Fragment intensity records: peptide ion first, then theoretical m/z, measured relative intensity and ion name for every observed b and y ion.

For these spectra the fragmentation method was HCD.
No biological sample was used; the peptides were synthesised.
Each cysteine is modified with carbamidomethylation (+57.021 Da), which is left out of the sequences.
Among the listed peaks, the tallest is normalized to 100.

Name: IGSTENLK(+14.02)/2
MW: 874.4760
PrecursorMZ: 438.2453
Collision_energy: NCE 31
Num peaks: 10
161.128 4 y1
171.113 14 b2
258.145 1 b3
274.213 4 y2
388.255 8 y3
517.298 8 y4
602.278 2 b6
618.346 10 y5
705.378 33 y6
762.399 100 y7

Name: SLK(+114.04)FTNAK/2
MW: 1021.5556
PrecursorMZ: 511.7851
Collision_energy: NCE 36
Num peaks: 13
147.113 23 y1
201.123 18 b2
218.150 21 y2
332.193 27 y3
346.192 5 b5^2
411.727 9 y6^2
433.241 55 y4
443.261 28 b3
468.269 6 y7^2
580.309 100 y5
691.377 3 b5
805.420 7 b6
822.447 60 y6

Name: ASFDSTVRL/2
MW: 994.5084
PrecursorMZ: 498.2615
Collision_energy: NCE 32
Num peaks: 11
159.076 17 b2
288.203 7 y2
306.145 2 b3
387.271 7 y3
419.227 3 y7^2
421.172 2 b4
488.319 16 y4
575.351 75 y5
690.378 100 y6
837.446 49 y7
924.479 11 y8

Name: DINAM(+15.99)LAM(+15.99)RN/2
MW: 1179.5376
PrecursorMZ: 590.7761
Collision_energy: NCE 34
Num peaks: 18
133.061 69 y1
229.118 90 b2
289.162 41 y2
310.663 2 y5^2
343.161 73 b3
384.181 12 y6^2
414.198 40 b4
419.699 6 y7^2
436.197 56 y3
476.721 5 y8^2
507.234 100 y4
524.749 3 b9^2
561.234 11 b5
620.318 81 y5
674.318 3 b6
767.354 43 y6
838.391 31 y7
952.434 26 y8

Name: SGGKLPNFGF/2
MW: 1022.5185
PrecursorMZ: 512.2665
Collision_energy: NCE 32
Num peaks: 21
145.061 19 b2
166.086 100 y1
202.082 4 b3
223.108 74 y2
270.661 3 b6^2
327.682 11 b7^2
330.177 19 b4
370.176 11 y3
401.216 5 b8^2
429.727 3 b9^2
443.261 53 b5
484.219 1 y4
540.314 5 b6
581.272 21 y5
654.357 53 b7
694.356 5 y6
801.425 15 b8
822.451 1 y7
858.447 11 b9
879.472 7 y8
936.494 4 y9